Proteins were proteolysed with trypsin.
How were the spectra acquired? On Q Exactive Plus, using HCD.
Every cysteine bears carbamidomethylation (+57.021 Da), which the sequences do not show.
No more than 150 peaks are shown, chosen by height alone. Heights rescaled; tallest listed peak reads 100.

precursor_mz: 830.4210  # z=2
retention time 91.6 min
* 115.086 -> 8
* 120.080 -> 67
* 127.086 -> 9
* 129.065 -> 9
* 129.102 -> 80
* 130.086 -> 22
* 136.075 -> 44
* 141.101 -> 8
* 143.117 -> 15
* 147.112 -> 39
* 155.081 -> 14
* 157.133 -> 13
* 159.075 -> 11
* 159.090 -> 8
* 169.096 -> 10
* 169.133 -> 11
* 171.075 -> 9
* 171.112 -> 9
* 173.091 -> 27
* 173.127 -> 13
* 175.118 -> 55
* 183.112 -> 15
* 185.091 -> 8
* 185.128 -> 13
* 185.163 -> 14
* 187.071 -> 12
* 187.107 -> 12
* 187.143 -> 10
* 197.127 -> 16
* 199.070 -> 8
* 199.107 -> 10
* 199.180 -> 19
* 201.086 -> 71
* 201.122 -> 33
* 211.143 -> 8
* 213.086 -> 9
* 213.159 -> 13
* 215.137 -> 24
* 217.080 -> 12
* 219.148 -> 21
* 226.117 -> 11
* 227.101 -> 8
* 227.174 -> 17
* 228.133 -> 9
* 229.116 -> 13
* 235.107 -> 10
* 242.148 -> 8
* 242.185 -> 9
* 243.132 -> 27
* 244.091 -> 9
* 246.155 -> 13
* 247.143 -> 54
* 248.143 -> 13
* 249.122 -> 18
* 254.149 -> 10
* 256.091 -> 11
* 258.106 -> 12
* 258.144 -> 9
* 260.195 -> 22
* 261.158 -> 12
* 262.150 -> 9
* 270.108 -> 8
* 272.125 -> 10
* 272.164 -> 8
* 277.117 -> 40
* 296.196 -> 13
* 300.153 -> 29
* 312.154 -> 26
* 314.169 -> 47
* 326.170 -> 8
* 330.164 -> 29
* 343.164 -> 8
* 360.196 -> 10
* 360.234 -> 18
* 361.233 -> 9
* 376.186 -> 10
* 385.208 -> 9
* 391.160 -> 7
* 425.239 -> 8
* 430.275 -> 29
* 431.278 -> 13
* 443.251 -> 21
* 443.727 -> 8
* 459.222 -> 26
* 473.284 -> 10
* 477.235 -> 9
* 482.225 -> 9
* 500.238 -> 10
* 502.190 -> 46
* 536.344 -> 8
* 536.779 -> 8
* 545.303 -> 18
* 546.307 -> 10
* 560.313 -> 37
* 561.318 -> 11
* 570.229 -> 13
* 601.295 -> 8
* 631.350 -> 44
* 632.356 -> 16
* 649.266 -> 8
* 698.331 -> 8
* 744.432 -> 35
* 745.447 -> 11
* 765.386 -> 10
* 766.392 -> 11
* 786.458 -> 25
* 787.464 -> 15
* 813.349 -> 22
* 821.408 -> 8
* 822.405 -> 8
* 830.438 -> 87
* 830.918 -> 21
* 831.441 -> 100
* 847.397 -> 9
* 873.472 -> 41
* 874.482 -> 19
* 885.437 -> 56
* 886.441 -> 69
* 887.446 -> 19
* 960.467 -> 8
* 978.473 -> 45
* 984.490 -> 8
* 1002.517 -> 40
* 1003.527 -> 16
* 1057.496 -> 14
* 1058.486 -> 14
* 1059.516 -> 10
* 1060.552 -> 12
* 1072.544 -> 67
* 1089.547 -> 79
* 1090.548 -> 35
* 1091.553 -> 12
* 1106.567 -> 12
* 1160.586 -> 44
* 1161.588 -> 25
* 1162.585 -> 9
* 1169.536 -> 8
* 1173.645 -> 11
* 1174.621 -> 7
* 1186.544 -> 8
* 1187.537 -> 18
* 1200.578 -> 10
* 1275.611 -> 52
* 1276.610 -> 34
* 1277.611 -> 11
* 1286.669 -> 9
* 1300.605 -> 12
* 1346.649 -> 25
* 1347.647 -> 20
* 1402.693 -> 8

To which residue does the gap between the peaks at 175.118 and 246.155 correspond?
Spacing 71.037 -> alanine (A), residue mass 71.037.

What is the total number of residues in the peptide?
The peptide is 16 residues long.

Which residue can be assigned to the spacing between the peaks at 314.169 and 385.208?
Gap of 71.039 observed, consistent with residue mass 71.037 for alanine (A).

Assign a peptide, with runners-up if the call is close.
AELADASEELASLNAR - 90%

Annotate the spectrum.
* 1089.547 = y10
* 201.086 = b2
* 175.118 = y1
* 1275.611 = y12
* 314.169 = b3
* 1160.586 = y11
* 631.350 = y6
* 873.472 = y8
* 1002.517 = y9
* 560.313 = y5
* 744.432 = y7
* 1090.548 = y10 isotope
* 1276.610 = y12 isotope
* 300.153 = LAD internal
* 173.091 = a2
* 1161.588 = y11 isotope
* 1346.649 = y13
* 1347.647 = y13 isotope
* 874.482 = y8 isotope
* 1187.537 = b12
* 1003.527 = y9 isotope
* 632.356 = y6 isotope
* 246.155 = y2
* 1091.553 = y10 2nd isotope
* 258.106 = ADA internal
* 561.318 = y5 isotope
* 1277.611 = y12 2nd isotope
* 500.238 = b5
* 360.196 = y3
* 473.284 = y4
* 482.225 = b5-H2O
* 1162.585 = y11 2nd isotope
* 385.208 = b4
* 821.408 = prec-H2O++
* 1169.536 = b12-H2O

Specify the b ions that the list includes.
b2, b3, b4, b5 and b12.

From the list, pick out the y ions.
y1, y2, y3, y4, y5, y6, y7, y8, y9, y10, y11, y12 and y13.

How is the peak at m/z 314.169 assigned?
Ion: b3. m/z: 314.169. Corresponds to the first 3 residues (AEL), charge 1+.

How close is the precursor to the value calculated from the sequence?
Calculation gives m/z 830.4128, hence an error of +9.8 ppm.